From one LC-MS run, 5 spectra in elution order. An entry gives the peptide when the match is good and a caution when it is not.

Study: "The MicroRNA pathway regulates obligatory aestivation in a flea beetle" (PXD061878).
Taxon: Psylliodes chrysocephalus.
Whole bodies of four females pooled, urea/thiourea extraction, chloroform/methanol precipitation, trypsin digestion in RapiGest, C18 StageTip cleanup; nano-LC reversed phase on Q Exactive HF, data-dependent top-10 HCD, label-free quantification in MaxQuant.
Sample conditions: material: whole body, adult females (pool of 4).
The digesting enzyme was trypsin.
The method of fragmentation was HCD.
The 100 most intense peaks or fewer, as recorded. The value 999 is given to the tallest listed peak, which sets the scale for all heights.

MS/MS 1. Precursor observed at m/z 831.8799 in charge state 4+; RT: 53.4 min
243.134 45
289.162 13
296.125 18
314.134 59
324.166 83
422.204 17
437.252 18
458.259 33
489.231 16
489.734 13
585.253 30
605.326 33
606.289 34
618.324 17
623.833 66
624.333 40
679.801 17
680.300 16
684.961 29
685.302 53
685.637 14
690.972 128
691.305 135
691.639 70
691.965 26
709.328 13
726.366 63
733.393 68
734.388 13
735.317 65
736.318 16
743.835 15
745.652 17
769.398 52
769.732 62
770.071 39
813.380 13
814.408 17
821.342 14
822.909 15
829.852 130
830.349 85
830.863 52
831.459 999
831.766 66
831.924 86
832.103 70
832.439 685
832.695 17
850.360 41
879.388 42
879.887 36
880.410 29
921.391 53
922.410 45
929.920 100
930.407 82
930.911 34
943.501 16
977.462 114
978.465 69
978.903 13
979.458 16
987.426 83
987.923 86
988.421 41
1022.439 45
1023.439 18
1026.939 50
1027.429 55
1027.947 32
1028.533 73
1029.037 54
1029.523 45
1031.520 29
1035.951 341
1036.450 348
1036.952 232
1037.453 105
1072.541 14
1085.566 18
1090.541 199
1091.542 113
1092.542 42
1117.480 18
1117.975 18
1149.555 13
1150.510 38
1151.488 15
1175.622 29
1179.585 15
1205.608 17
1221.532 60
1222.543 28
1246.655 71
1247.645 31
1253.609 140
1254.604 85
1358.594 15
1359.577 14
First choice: KSELFQEDLYPDTVGDQHAQTADEWMGGR as its M+1 isotope (99%)
Monoisotopic mass: 3322.4837 Da; Matched intensity: 52%; Order not fixed by the main ion series: K1-L4, E7-D8, G15-D16, W25-M26, G27-R29
Explained peaks: 1036.450 is y19^2 iso1 | 1035.951 is y19^2 | 1036.952 is y19^2 iso2 | 1090.541 is b9 | 1253.609 is b10 | 691.305 is y19^3 iso1 | 829.852 is y15^2 | 690.972 is y19^3 | 977.462 is b8 | 1091.542 is b9 iso1 | 1037.453 is y19^2 iso3 | 929.920 is y17^2 | 987.923 is y18^2 iso1 | 1254.604 is b10 iso1 | 830.349 is y15^2 iso1 | 987.426 is y18^2 | 691.639 is y19^3 iso2 | 978.465 is b8 iso1 | 733.393 is b6 | 735.317 is y6 | 1221.532 is y11 | 314.134 is PDT internal | 921.391 is y8 | 1026.939 is y19-H2O^2 | 243.134 is EL internal | 1022.439 is y9 | 879.388 is y16^2 | 1092.542 is b9 iso2 | 988.421 is y18^2 iso2 | 850.360 is y7 | 1150.510 is y10 | 879.887 is y16^2 iso1 | 606.289 is y5 | 458.259 is b4 | 605.326 is b5 | 585.253 is PDTVGD internal | 1222.543 is y11 iso1 | 296.125 is PDT-H2O internal | 1117.480 is y20^2 | 1023.439 is y9 iso1 | 1117.975 is y20^2 iso1 | 679.801 is y12^2 | 680.300 is y12^2 iso1 | 736.318 is y6 iso1 | 489.231 is b8^2 | 743.835 is y13^2 | 1358.594 is y12 | 1072.541 is b9-H2O | 821.342 is y15-NH3^2 | 489.734 is b8^2 iso1 | 289.162 is y3 | 978.903 is y18-NH3^2

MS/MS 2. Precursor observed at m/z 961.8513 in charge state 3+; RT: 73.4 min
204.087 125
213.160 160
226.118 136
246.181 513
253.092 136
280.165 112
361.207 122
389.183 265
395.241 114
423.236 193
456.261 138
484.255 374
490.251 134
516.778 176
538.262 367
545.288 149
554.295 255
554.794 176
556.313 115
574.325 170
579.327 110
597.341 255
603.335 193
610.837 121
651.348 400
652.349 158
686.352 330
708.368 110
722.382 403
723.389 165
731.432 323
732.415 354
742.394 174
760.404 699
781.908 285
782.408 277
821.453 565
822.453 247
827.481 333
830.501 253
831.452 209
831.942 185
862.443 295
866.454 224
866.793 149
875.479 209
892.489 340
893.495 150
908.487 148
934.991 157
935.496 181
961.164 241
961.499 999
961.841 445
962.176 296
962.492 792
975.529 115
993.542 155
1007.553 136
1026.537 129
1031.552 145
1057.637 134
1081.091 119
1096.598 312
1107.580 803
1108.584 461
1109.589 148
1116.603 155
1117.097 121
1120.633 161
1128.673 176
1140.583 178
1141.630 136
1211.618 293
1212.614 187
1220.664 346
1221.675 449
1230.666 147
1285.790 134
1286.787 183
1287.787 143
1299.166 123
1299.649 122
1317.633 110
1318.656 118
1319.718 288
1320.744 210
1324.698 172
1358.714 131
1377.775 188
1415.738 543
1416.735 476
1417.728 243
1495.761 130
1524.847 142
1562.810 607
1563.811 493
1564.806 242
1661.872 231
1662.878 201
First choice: ATLHDIAVATGGIVFGDDANIVKLEDVK as its M+2 isotope (99%)
Monoisotopic mass: 2880.5233 Da; Matched intensity: 53%; Order not fixed by the main ion series: A1-H4, N20-I21, V27-K28
Explained peaks: 1107.580 is b12 | 1562.810 is y14 | 821.453 is b8 | 1415.738 is y13 | 246.181 is y2 | 1563.811 is y14 iso1 | 1416.735 is y13 iso1 | 1108.584 is b12 iso1 | 1221.675 is b13 iso1 | 722.382 is b7 | 651.348 is b6 | 538.262 is b5 | 1220.664 is b13 | 892.489 is b9 | 731.432 is y6 | 1319.718 is b14 | 781.908 is y14^2 | 782.408 is y14^2 iso1 | 554.295 is b12^2 | 830.501 is y7 | 822.453 is b8 iso1 | 1417.728 is y13 iso2 | 1564.806 is y14 iso2 | 1661.872 is y15 | 831.452 is y15^2 | 1662.878 is y15 iso1 | 423.236 is b4 | 603.335 is y5 | 1128.673 is y10 | 516.778 is b11-H2O^2 | 554.794 is b12^2 iso1 | 723.389 is b7 iso1 | 213.160 is IV internal | 652.349 is b6 iso1 | 993.542 is b10 | 893.495 is b9 iso1 | 545.288 is b12-H2O^2 | 1109.589 is b12 iso2 | 253.092 is HD internal | 1057.637 is y9 | 490.251 is y4 | 1358.714 is y12 | 1026.537 is b21^2 | 361.207 is y3 | 610.837 is b13^2 | 975.529 is b10-H2O | 556.313 is y10-NH3^2 | 395.241 is a4 | 708.368 is y13^2

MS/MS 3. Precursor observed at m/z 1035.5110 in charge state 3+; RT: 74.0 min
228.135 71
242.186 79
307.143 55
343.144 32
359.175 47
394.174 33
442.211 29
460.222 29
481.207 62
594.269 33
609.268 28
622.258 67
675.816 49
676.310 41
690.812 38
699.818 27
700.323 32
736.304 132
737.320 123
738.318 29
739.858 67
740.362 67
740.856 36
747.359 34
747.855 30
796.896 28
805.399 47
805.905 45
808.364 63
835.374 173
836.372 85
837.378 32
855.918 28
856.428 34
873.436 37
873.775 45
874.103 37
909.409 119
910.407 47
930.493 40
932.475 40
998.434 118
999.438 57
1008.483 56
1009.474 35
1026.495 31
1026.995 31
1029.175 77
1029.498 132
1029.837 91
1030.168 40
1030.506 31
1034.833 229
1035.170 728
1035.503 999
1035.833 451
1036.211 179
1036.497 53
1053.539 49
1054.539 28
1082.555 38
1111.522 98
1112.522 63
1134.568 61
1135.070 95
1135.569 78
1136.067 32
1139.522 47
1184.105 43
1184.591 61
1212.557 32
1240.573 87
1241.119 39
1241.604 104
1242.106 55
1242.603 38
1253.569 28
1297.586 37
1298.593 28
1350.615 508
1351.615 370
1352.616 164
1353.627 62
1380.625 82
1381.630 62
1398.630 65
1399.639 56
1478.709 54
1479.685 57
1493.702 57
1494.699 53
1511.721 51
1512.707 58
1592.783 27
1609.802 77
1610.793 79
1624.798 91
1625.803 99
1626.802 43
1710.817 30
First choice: ALWDHNVYLEGTLLKPNMVTAGAQSSC(+57.02)K as its M+1 isotope (40%); ALWDHN(+0.98)VYLEGTLLKPNMVTAGAQSSC(+57.02)K (40%); another sequence or form (20%)
A deamidated peptide is hard to tell from a heavier isotope of the unmodified one.
Explained peaks, assuming the first: 1350.615 is y13 | 1351.615 is y13 iso1 | 1352.616 is y13 iso2 | 737.320 is y7 | 909.409 is y9 | 1241.604 is b10 | 1625.803 is b14 | 1135.070 is y21^2 iso1 | 242.186 is LK internal | 1135.569 is y21^2 iso2 | 1029.175 is precursor-H2O^3 | 739.858 is y14^2 | 740.362 is y14^2 iso1 | 808.364 is y8 | 1353.627 is y13 iso3 | 481.207 is y4 | 1134.568 is y21^2 | 1008.483 is y10 | 307.143 is y2 | 1478.709 is y14 | 675.816 is y13^2 | 910.407 is y9 iso1 | 1139.522 is y11 | 1184.105 is b21^2 | 1626.802 is b14 iso1 | 1241.119 is y23^2 | 1242.603 is b10 iso1 | 394.174 is y3 | 1136.067 is y21^2 iso3 | 700.323 is b12^2 | 343.144 is PNM internal | 738.318 is y7 iso1 | 442.211 is PNMV internal | 609.268 is y5 | 1253.569 is y12

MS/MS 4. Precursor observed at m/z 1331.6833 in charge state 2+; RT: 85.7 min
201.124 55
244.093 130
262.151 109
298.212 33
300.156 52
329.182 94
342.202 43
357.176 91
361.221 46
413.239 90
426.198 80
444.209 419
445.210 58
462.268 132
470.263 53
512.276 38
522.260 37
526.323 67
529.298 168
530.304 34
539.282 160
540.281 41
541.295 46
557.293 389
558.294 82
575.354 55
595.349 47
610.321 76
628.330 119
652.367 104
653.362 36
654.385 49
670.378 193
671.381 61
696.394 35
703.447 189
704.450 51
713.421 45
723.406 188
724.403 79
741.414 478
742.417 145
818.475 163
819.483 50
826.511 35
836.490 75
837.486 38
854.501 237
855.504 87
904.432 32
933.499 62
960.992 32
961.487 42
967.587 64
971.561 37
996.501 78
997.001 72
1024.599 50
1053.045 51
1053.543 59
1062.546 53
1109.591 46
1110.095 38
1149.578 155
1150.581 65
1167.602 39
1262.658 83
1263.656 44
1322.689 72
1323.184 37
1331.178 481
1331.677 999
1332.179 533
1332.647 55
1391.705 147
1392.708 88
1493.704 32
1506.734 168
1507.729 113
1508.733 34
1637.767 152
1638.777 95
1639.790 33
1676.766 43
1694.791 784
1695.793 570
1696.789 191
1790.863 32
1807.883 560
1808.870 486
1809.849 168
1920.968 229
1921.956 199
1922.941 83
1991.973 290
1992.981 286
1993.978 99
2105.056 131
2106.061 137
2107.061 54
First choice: SLQDIIAILGMDELSEDDKLTVSR as its M+1 isotope (99%)
Monoisotopic mass: 2660.3579 Da; Matched intensity: 69%; Order not fixed by the main ion series: S1-L2, S23-R24
Explained peaks: 1694.791 is y15 | 1695.793 is y15 iso1 | 1807.883 is y16 | 741.414 is b7 | 444.209 is b4 | 557.293 is b5 | 854.501 is b8 | 1920.968 is y17 | 1921.956 is y17 iso1 | 670.378 is b6 | 1696.789 is y15 iso2 | 703.447 is y6 | 723.406 is b7-H2O | 1506.734 is y13 | 529.298 is a5 | 818.475 is y7 | 539.282 is b5-H2O | 1149.578 is y10 | 1637.767 is y14 | 1391.705 is y12 | 742.417 is b7 iso1 | 2106.061 is y19 iso1 | 462.268 is y4 | 2105.056 is y19 | 244.093 is QD internal | 1507.729 is y13 iso1 | 262.151 is y2 | 652.367 is b6-H2O | 1638.777 is y14 iso1 | 329.182 is b3 | 357.176 is LQD internal | 413.239 is DIIA internal | 1392.708 is y12 iso1 | 855.504 is b8 iso1 | 1262.658 is y11 | 558.294 is b5 iso1 | 426.198 is b4-H2O | 724.403 is b7-H2O iso1 | 996.501 is y18^2 | 836.490 is b8-H2O | 1322.689 is precursor-NH3^2 | 997.001 is y18^2 iso1 | 1150.581 is y10 iso1 | 967.587 is b9 | 933.499 is y8 | 671.381 is b6 iso1 | 1053.543 is y19^2 iso1 | 445.210 is b4 iso1 | 201.124 is b2 | 575.354 is y5 | 2107.061 is y19 iso2 | 470.263 is LQDI internal | 1062.546 is y9 | 704.450 is y6 iso1 | 1053.045 is y19^2 | 819.483 is y7 iso1 | 1024.599 is b10 | 361.221 is y3 | 1109.591 is y20^2 | 713.421 is a7 | 1263.656 is y11 iso1 | 342.202 is DII internal | 1676.766 is y15-H2O | 961.487 is y17^2 iso1 | 540.281 is b5-H2O iso1 | 1110.095 is y20^2 iso1 | 1323.184 is precursor-NH3^2 iso1 | 530.304 is a5 iso1 | 1508.733 is y13 iso2 | 298.212 is IIA internal | 1639.790 is y14 iso2 | 960.992 is y17^2 | 904.432 is y16^2

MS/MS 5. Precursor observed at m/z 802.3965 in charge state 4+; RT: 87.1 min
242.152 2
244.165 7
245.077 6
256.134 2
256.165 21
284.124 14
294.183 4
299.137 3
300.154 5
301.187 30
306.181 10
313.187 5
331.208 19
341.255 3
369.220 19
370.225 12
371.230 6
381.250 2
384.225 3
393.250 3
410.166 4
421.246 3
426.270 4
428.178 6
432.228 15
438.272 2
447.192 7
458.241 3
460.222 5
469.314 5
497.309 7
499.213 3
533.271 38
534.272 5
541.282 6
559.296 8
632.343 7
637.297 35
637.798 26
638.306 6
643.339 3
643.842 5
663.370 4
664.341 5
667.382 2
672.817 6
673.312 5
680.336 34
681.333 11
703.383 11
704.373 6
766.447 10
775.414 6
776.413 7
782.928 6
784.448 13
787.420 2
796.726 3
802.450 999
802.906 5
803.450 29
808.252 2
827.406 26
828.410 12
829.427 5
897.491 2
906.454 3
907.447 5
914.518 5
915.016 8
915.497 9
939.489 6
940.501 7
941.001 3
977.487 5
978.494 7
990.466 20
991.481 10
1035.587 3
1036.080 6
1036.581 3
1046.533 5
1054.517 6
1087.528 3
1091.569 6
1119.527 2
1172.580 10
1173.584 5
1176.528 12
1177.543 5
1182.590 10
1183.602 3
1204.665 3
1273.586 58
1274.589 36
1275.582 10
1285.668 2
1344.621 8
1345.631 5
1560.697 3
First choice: ALALGASTVMMGSLLAGTSEAPGEYFFSDGVR as its M+1 isotope (99%)
Monoisotopic mass: 3204.5471 Da; Matched intensity: 25%; Order not fixed by the main ion series: A1-A3, L4-G5, S7-M10, G12-T18, S19-E20, G23-E24, S28-D29, G30-R32
Explained peaks: 1273.586 is y11 | 533.271 is y5 | 1274.589 is y11 iso1 | 637.297 is y11^2 | 680.336 is y6 | 637.798 is y11^2 iso1 | 827.406 is y7 | 256.165 is b3 | 990.466 is y8 | 331.208 is y3 | 284.124 is PGE internal | 828.410 is y7 iso1 | 1176.528 is y10 | 1275.582 is y11 iso2 | 1172.580 is b13-H2O | 766.447 is b9-H2O | 915.497 is b10 | 1344.621 is y12 | 497.309 is b6 | 672.817 is y12^2 | 371.230 is GSLL internal | 313.187 is ALGA internal | 469.314 is a6 | 1046.533 is b11 | 1345.631 is y12 iso1 | 1173.584 is b13-H2O iso1 | 534.272 is y5 iso1 | 426.270 is b5 | 1560.697 is y14 | 1285.668 is b14-H2O | 667.382 is b8-H2O | 897.491 is b10-H2O | 242.152 is ALG internal